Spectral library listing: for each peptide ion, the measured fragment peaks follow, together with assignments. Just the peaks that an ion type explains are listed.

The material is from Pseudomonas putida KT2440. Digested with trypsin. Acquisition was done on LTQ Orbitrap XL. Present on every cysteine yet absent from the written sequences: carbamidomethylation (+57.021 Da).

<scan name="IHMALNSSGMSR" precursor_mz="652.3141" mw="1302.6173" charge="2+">
<mz_values>110.071 175.119 223.155 251.150 382.191 453.228 595.772 738.316 851.401 922.440 1053.477</mz_values>
<intensity_values>31 15 9 100 26 3 38 8 15 39 80</intensity_values>
<ann>"immonium H" "y_1" "a_2" "b_2" "b_3" "b_4" "y_11++" "y_7" "y_8" "y_9" "y_10"</ann>
</scan>
Confidence: 99%

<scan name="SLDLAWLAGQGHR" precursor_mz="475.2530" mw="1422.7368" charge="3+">
<mz_values>159.091 173.128 175.118 201.123 229.117 258.124 300.153 316.148 554.277 625.315 738.396 924.477</mz_values>
<intensity_values>25 100 11 40 21 10 11 7 22 46 30 9</intensity_values>
<ann>"immonium W" "a_2" "y_1" "b_2" "int. LD" "int. AW" "int. DLA" "b_3" "y_5" "y_6" "y_7" "y_8"</ann>
</scan>
Confidence: 99%